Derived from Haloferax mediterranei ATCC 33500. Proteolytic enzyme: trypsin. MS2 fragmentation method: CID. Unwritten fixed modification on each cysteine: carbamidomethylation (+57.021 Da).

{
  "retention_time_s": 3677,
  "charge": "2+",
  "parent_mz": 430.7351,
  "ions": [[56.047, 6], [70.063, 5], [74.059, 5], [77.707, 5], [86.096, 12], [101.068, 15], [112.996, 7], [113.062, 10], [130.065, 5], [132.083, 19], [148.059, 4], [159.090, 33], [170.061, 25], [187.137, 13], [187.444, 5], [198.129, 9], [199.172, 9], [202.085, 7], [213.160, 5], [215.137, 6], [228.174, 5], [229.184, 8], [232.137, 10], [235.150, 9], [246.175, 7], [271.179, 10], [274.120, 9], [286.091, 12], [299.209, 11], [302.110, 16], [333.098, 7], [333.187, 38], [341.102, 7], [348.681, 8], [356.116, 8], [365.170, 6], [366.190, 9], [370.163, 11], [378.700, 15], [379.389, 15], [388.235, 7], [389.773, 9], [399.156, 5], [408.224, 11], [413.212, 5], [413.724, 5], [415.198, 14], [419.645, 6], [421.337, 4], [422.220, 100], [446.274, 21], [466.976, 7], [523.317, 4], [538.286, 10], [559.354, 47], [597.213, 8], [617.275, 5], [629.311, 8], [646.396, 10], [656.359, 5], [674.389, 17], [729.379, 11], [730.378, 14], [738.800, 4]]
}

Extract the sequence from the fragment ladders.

Precursor m/z 430.7351, charge 2+, neutral mass 859.456 Da.

y-ion ladder, read starting at the C-terminus, from H2O plus a proton (19.018):
y2 232.137: +213.119 = tentatively G + R, or N + V, order unknown
y3 333.187: +101.050 = T
y4 446.274: +113.087 = L/I
y5 559.354: +113.080 = L/I
y6 674.389: +115.035 = D
Taking the last y ion from MH+ leaves 186.07 = W

b ladder from the N-terminus, baseline proton = 1.007:
b2 302.110: +301.103 = tentatively D + W, order unknown
b3 415.198: +113.088 = L/I

Partial sequence: WDLLT{213.119}. L stands for leucine or isoleucine, which have the same mass.

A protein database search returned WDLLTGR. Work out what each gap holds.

GR accounts for the 213.119 gap (calc. 213.123).
The whole peptide comes to 859.455 Da, against 859.456 measured.

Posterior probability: 0.99
Fragment matches: 232.14 [y2 +GR]; 333.19 [y3 +T]; 446.27 [y4 +L]; 559.35 [y5 +L]; 674.39 [y6 +D]; 302.11 [b2 +WD]; 415.20 [b3 +L]; 271.18 [y5-H2O^2]; 274.12 [a2]; 422.22 [precursor-NH3^2]; 215.14 [internal LT]; 74.06 [imm. T]; 86.10 [imm. L/I]; 159.09 [imm. W]